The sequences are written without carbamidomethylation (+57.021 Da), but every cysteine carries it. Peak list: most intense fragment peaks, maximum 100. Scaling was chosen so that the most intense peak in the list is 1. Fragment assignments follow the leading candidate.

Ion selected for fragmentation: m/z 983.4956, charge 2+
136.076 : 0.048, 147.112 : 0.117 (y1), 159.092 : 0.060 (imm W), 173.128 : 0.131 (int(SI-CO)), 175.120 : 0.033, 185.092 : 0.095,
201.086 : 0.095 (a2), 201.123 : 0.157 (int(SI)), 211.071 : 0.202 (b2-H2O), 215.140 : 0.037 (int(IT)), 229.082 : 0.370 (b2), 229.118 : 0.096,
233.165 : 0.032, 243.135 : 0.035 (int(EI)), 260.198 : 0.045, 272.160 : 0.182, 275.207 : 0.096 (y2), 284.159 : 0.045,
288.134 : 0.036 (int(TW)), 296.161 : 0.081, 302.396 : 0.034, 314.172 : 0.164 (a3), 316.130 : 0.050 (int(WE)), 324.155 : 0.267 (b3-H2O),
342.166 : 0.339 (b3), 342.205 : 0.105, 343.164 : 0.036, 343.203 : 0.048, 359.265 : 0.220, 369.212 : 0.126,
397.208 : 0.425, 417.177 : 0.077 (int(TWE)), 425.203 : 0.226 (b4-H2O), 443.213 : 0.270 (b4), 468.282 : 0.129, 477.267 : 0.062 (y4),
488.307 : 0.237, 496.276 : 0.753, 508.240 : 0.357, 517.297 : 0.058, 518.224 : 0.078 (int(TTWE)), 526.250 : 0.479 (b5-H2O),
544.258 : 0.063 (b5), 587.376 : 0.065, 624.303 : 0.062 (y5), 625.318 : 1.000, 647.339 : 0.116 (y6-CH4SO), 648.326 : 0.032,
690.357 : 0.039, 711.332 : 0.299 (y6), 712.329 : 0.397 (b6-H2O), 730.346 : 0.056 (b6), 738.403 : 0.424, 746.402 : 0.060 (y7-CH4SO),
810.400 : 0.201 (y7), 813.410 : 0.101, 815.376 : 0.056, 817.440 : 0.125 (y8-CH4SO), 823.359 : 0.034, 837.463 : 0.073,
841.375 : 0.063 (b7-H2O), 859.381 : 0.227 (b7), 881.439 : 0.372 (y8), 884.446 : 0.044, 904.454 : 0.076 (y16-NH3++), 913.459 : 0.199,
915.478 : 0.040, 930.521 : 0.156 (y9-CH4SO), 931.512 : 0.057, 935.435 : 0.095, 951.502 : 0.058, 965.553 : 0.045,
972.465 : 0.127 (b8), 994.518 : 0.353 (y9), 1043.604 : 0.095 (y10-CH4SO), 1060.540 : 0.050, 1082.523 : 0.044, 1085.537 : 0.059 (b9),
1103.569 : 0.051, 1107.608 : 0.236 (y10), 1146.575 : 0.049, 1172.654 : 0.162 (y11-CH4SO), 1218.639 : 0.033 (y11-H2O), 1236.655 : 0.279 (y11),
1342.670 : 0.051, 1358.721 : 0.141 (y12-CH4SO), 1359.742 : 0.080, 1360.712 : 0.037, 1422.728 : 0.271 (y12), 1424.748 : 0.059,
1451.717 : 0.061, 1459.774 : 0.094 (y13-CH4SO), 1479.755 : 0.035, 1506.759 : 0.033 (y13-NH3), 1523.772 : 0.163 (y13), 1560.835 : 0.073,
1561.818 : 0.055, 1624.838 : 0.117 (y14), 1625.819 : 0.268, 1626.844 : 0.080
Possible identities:
1. [Delta:H(2)C(2)]-DSITTWEILAVSM[Oxidation]SDKK [probable]
Matched intensity: 54%
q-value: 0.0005
Protein: Complement C3 (C3, P01024)
Protein positions: 797-813
Protein's organism: Homo sapiens
Observed mass: 1964.977 Da
Order not fixed by the main ion series: D1-S2, S14-D15

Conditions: Organism of origin: Homo sapiens. Conditions of this sample: material: wound fluid; clinical group: fingertip amputation wound; treatment: silicone finger cap. Proteins were subjected to digestion with trypsin. Measured on Q Exactive HF.